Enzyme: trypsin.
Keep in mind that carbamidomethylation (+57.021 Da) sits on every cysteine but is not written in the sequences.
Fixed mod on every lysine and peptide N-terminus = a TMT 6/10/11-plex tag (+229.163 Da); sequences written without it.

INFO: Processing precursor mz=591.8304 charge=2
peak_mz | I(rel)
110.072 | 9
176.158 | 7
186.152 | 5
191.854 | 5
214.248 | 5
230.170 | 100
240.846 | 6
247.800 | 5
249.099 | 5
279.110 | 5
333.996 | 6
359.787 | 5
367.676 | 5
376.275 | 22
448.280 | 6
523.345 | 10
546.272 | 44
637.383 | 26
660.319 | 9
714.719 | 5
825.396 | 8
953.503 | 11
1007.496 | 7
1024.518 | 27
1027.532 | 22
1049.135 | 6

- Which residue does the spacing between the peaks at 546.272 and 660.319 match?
  The gap equals 114.047 and corresponds to asparagine (N), which has a residue mass of 114.043.

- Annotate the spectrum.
  376.275 is y1 +K | 523.345 is y2 +F | 637.383 is y3 +N | 546.272 is b4 | 660.319 is b5 +N | 230.170 is tag ion

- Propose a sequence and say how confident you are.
  GGSDNFK
Est. probability: 90%

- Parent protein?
  Prostaglandin E synthase 3 (PTGES3, Q15185), residues 42 to 48.

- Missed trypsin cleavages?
  None were missed.

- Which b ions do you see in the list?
  b4 and b5.